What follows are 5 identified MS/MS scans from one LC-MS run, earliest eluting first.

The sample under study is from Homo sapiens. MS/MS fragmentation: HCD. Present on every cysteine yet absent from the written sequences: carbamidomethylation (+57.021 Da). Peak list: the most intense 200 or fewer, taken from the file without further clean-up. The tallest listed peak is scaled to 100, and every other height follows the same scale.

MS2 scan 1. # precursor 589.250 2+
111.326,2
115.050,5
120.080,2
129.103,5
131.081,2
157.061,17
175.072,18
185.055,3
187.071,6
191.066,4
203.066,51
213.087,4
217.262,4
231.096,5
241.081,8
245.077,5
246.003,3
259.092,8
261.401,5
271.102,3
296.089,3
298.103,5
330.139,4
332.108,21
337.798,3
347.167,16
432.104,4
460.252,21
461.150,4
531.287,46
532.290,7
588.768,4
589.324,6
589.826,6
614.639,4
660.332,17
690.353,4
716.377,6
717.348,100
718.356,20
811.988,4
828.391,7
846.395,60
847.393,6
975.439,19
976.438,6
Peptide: SDEEGQ[Deamidated]ALRGD
ID confidence: firm, 99%
Could also be: nothing close
Peak labels: 191.07 y2, 347.17 y3, 460.25 y4, 531.29 y5, 660.33 y6, 717.35 y7, 846.40 y8, 975.44 y9, 203.07 b2, 332.11 b3, 461.15 b4, 330.14 y3-NH3, 828.39 y8-H2O, 185.06 b2-H2O, 175.07 a2, 187.07 internal EG, 231.10 internal EE-CO, 241.08 internal EE-H2O, 245.08 internal DE, 259.09 internal EE, 532.29 y5 iso1, 718.36 y7 iso1, 847.39 y8 iso1, 976.44 y9 iso1

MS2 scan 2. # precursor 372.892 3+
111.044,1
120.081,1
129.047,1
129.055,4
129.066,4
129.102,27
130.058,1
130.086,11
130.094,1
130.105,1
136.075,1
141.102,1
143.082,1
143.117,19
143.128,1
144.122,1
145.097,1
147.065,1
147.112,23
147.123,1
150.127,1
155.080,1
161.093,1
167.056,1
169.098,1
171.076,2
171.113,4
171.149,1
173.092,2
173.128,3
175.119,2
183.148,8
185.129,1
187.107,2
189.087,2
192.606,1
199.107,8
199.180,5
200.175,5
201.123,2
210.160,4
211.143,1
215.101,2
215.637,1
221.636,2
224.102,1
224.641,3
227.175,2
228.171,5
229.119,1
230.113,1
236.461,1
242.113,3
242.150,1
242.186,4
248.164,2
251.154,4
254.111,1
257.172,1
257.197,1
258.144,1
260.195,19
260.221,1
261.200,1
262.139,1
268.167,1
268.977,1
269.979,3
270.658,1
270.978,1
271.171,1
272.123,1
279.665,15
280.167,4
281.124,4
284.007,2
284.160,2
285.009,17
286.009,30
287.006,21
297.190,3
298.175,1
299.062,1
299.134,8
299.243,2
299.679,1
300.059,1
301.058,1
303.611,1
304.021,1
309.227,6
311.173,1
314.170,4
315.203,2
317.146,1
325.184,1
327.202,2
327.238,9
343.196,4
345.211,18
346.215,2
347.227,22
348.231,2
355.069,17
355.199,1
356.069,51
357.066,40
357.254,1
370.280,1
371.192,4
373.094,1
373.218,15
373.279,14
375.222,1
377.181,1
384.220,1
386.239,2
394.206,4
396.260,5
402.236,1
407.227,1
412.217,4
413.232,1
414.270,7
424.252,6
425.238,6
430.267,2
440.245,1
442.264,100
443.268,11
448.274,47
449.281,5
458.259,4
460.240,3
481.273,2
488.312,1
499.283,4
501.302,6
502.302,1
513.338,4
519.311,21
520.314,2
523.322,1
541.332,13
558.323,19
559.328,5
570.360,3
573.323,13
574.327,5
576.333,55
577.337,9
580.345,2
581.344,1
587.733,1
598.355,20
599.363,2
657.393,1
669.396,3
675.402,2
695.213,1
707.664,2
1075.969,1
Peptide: KVVDVGATSLK
ID confidence: firm, 99%
Could also be: nothing close
Peak labels: 147.11 y1, 260.20 y2, 347.23 y3, 448.27 y4, 224.64 y4(2+), 519.31 y5, 576.33 y6, 675.40 y7, 228.17 b2, 327.24 b3, 442.26 b4, 221.64 b4(2+), 541.33 b5, 271.17 b5(2+), 598.36 b6, 299.68 b6(2+), 669.40 b7, 129.10 y1-H2O, 130.09 y1-NH3, 242.19 y2-H2O, 430.27 y4-H2O, 215.64 y4-H2O(2+), 501.30 y5-H2O, 251.15 y5-H2O(2+), 558.32 y6-H2O, 279.67 y6-H2O(2+), 657.39 y7-H2O, 210.16 b2-H2O, 211.14 b2-NH3, 309.23 b3-H2O, 424.25 b4-H2O, 425.24 b4-NH3, 523.32 b5-H2O, 580.35 b6-H2O, 200.18 a2, 299.24 a3, 414.27 a4, 513.34 a5, 570.36 a6, 129.07 internal GA, 145.10 internal AT-CO, 155.08 internal AT-H2O, 161.09 internal TS-CO, 171.08 internal TS-H2O, 173.09 internal AT, 173.13 internal SL-CO, 187.11 internal VD-CO, 189.09 internal TS, 201.12 internal SL, 215.10 internal VD, 230.11 internal GAT, 272.12 internal DVG, 314.17 internal VVD, 317.15 internal GATS, 371.19 internal VDVG, 261.20 y2 iso1, 280.17 y6-H2O(2+) iso1, 348.23 y3 iso1, 443.27 b4 iso1, 449.28 y4 iso1, 502.30 y5-H2O iso1, 520.31 y5 iso1, 559.33 y6-H2O iso1, 577.34 y6 iso1, 581.34 b6-H2O iso1, 599.36 b6 iso1

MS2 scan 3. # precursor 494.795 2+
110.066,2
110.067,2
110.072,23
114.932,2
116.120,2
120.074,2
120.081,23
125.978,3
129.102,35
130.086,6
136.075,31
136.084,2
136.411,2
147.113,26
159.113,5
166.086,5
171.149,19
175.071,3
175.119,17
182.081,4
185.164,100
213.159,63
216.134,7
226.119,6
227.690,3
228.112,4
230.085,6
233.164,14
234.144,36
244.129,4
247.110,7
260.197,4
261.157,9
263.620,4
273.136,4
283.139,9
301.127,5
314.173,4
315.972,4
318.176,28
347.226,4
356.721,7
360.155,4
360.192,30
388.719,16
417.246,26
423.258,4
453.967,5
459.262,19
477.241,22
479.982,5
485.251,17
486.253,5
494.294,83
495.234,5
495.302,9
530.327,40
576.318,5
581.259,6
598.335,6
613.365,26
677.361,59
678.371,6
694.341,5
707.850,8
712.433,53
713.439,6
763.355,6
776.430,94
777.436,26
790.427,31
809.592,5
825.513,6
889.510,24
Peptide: VLVM[Oxidation]LVGNK
ID confidence: firm, 99%
Could also be: nothing close
Peak labels: 147.11 y1, 261.16 y2, 318.18 y3, 417.25 y4, 530.33 y5, 677.36 y6, 776.43 y7, 388.72 y7(2+), 889.51 y8, 213.16 b2, 459.26 b4, 129.10 y1-H2O, 130.09 y1-NH3, 244.13 y2-NH3, 613.37 y6-CH4SO, 712.43 y7-CH4SO, 356.72 y7-CH4SO(2+), 825.51 y8-CH4SO, 185.16 a2, 247.11 internal VM[Oxidation], 360.19 internal LVM[Oxidation], 713.44 y7-CH4SO iso1, 777.44 y7 iso1

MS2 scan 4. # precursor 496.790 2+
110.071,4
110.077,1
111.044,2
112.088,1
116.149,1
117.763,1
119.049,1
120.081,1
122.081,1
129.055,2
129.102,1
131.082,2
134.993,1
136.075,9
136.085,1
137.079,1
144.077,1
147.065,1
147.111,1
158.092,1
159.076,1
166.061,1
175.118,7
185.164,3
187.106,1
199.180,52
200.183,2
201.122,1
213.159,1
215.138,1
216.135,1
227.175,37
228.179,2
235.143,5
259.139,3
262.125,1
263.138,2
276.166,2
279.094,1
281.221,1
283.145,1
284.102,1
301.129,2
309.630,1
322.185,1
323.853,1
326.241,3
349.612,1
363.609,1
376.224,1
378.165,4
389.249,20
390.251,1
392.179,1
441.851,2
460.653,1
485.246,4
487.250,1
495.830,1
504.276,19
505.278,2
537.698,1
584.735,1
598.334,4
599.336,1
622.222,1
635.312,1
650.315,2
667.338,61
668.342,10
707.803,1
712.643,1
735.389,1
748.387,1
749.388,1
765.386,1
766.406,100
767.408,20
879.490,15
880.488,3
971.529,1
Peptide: LLVYDITR
ID confidence: firm, 99%
Could also be: nothing close
Peak labels: 175.12 y1, 276.17 y2, 389.25 y3, 504.28 y4, 667.34 y5, 766.41 y6, 879.49 y7, 227.18 b2, 326.24 b3, 158.09 y1-NH3, 259.14 y2-NH3, 487.25 y4-NH3, 650.32 y5-NH3, 199.18 a2, 185.16 internal LV-CO, 213.16 internal LV, 215.14 internal IT, 235.14 internal VY-CO, 263.14 internal VY, 279.09 internal YD, 376.22 internal LVY, 378.17 internal VYD, 392.18 internal YDI, 112.09 Imm-R-NH3, 136.08 Imm-Y, 137.08 Imm-Y iso1, 200.18 a2 iso1, 228.18 b2 iso1, 390.25 y3 iso1, 505.28 y4 iso1, 668.34 y5 iso1, 767.41 y6 iso1, 880.49 y7 iso1

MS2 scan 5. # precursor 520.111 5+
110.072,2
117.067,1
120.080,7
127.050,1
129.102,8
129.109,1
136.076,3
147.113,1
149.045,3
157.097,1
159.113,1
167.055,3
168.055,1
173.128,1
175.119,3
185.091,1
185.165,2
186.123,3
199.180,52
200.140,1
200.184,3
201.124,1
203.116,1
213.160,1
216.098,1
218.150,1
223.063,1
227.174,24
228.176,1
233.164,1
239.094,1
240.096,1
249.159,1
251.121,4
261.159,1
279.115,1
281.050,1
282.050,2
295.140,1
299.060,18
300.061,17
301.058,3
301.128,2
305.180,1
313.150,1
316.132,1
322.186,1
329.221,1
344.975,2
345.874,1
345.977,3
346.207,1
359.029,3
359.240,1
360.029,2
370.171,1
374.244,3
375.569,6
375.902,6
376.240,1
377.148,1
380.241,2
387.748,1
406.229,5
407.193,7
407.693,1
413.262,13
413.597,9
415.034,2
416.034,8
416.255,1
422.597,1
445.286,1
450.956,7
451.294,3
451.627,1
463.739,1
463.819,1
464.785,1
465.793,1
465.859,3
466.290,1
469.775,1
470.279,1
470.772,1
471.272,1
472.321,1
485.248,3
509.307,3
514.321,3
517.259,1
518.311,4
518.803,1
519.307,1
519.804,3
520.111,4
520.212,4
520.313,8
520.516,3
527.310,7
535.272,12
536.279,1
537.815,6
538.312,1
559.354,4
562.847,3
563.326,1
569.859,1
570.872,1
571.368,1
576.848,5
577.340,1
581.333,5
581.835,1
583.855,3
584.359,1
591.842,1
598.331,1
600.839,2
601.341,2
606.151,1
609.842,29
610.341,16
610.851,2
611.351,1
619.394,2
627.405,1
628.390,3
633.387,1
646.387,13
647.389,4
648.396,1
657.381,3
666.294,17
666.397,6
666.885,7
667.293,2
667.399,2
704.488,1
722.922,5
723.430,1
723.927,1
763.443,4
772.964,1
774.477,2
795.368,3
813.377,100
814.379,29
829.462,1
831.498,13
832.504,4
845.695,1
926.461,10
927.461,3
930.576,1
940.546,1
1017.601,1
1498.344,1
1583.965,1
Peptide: PSQPRVFKLVLLGSGSVGKSSLALR
ID confidence: firm, 99%
Could also be: nothing close
Peak labels: 175.12 y1, 359.24 y3, 472.32 y4, 559.35 y5, 646.39 y6, 774.48 y7, 387.75 y7(2+), 831.50 y8, 416.26 y8(2+), 930.58 y9, 465.79 y9(2+), 1017.60 y10, 509.31 y10(2+), 537.82 y11(2+), 581.33 y12(2+), 609.84 y13(2+), 722.92 y15(2+), 185.09 b2, 313.15 b3, 940.55 b8, 470.77 b8(2+), 527.31 b9(2+), 576.85 b10(2+), 633.39 b11(2+), 422.60 b11(3+), 600.84 y13-H2O(2+), 657.38 y14-H2O(2+), 763.44 y16-H2O(2+), 295.14 b3-H2O, 518.31 b9-H2O(2+), 157.10 a2, 520.11 parent(5+), 628.39 internal PRVFK, 120.08 Imm-F, 466.29 y9(2+) iso1, 471.27 b8(2+) iso1, 520.31 parent(5+) iso1, 520.52 parent(5+) iso2, 538.31 y11(2+) iso1, 581.84 y12(2+) iso1, 601.34 y13-H2O(2+) iso1, 610.34 y13(2+) iso1, 647.39 y6 iso1, 648.40 y6 iso2, 723.43 y15(2+) iso1, 723.93 y15(2+) iso2, 832.50 y8 iso1
Probably co-isolated: LLFMETSAK, charge 2, m/z 520.28; its peaks: 147.11 y1, 218.15 y2, 227.17 b2, 305.18 y3, 374.24 b3, 406.23 y4, 535.27 y5, 813.38 y7, 926.46 y8